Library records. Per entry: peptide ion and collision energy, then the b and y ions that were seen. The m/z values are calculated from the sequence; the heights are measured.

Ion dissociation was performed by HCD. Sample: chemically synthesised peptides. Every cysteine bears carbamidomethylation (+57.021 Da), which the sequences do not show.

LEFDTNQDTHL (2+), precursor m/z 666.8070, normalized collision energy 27
132.102 / 15 "y1";
243.134 / 78 "b2";
269.161 / 12 "y2";
370.208 / 12 "y3";
390.202 / 5 "b3";
414.696 / 6 "y7++";
485.235 / 11 "y4";
505.229 / 5 "b4";
545.744 / 27 "y9++";
613.294 / 9 "y5";
727.337 / 26 "y6";
828.385 / 34 "y7";
943.412 / 42 "y8";
1090.480 / 100 "y9";
1219.523 / 13 "y10"

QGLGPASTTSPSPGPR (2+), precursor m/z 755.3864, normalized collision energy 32
175.119 / 4 "y1";
186.087 / 36 "b2";
272.172 / 5 "y2";
299.171 / 51 "b3";
329.193 / 2 "y3";
356.193 / 13 "b4";
426.246 / 29 "y4";
453.246 / 2 "b5";
513.278 / 5 "y5";
524.283 / 3 "b6";
577.794 / 50 "y12++";
606.304 / 39 "y13++";
610.331 / 69 "y6";
662.846 / 13 "y14++";
691.357 / 4 "y15++";
697.363 / 49 "y7";
798.410 / 80 "y8";
899.458 / 75 "y9";
986.490 / 100 "y10";
1057.527 / 23 "y11";
1084.527 / 4 "b12";
1154.580 / 76 "y12";
1211.601 / 90 "y13";
1324.686 / 10 "y14";
1381.707 / 6 "y15"

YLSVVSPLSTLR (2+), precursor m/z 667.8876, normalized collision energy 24
175.119 / 2 "y1";
277.155 / 53 "b2";
288.203 / 1 "y2";
343.713 / 3 "y6++";
364.187 / 22 "b3";
387.229 / 2 "y7++";
389.251 / 2 "y3";
436.764 / 2 "y8++";
463.255 / 14 "b4";
476.283 / 3 "y4";
486.298 / 1 "y9++";
529.814 / 7 "y10++";
562.324 / 14 "b5";
586.356 / 3 "y11++";
589.367 / 2 "y5";
649.356 / 5 "b6";
686.420 / 47 "y6";
773.452 / 100 "y7";
859.492 / 1 "b8";
872.520 / 81 "y8";
946.524 / 1 "b9";
971.588 / 18 "y9";
1058.620 / 83 "y10";
1171.704 / 1 "y11"

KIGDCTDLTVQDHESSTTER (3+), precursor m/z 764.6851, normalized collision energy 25
175.119 / 15 "y1";
242.186 / 8 "b2";
414.235 / 18 "b4";
473.715 / 26 "y8++";
531.228 / 7 "y9++";
595.258 / 16 "y10++";
680.321 / 24 "y6";
695.316 / 14 "y12++";
742.346 / 12 "b13++";
751.858 / 27 "y13++";
790.340 / 13 "b7";
806.867 / 24 "b14++";
809.364 / 31 "y7";
809.371 / 31 "y14++";
859.895 / 8 "y15++";
939.910 / 21 "y16++";
946.422 / 11 "y8";
1004.472 / 16 "b9";
1025.935 / 100 "y18++";
1082.477 / 30 "y19++";
1189.508 / 11 "y10";
1346.626 / 10 "b12"

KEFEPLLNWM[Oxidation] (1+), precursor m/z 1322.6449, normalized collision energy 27
258.145 / 1 "b2";
352.133 / 7 "y2";
405.213 / 2 "b3";
466.175 / 8 "y3";
534.256 / 13 "b4";
631.309 / 3 "b5";
744.393 / 37 "b6";
789.396 / 91 "y6";
857.477 / 100 "b7";
918.439 / 7 "y7";
971.520 / 51 "b8";
1065.507 / 4 "y8";
1157.599 / 57 "b9";
1194.550 / 3 "y9"